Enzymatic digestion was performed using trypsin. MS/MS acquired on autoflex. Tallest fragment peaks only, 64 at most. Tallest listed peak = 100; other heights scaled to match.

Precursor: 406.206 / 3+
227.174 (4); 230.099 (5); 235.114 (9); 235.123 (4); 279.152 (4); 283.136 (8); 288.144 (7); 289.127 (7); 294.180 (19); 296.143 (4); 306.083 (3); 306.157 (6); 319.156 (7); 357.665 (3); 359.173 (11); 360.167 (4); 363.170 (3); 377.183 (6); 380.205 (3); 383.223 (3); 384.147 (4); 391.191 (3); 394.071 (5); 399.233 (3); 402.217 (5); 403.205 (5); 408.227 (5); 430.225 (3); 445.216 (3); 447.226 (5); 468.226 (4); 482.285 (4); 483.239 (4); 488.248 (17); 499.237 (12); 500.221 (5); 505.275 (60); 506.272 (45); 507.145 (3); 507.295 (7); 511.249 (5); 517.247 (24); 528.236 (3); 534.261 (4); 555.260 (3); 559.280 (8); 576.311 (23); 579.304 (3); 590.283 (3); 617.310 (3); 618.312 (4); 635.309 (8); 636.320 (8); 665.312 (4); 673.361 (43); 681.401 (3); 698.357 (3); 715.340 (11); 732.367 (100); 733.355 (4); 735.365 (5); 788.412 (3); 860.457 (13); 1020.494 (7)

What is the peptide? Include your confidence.
VPC[Carbamidomethyl]KPETVMR
Probability correct: 99%

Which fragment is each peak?
288.144 -> y2-H2O | 289.127 -> y2-NH3 | 306.157 -> y2 | 447.226 -> b8-H2O(2+) | 468.226 -> b4-NH3 | 483.239 -> int PC[Carbamidomethyl]KP | 506.272 -> y4 | 559.280 -> y9(2+) | 617.310 -> y5-H2O | 635.309 -> y5 | 715.340 -> y6-NH3 | 732.367 -> y6 | 860.457 -> y7 | 1020.494 -> y8

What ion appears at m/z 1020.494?
m/z 1020.494 is labelled y8, which refers to the last 8 residues (CKPETVMR), charge 1+.

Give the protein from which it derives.
Serine beta-lactamase-like protein LACTB, mitochondrial (LACTB, P83111), residues 152 to 161.

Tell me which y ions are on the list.
y2, y4, y5, y6, y7, y8 and y9.

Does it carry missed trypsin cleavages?
Count: 0.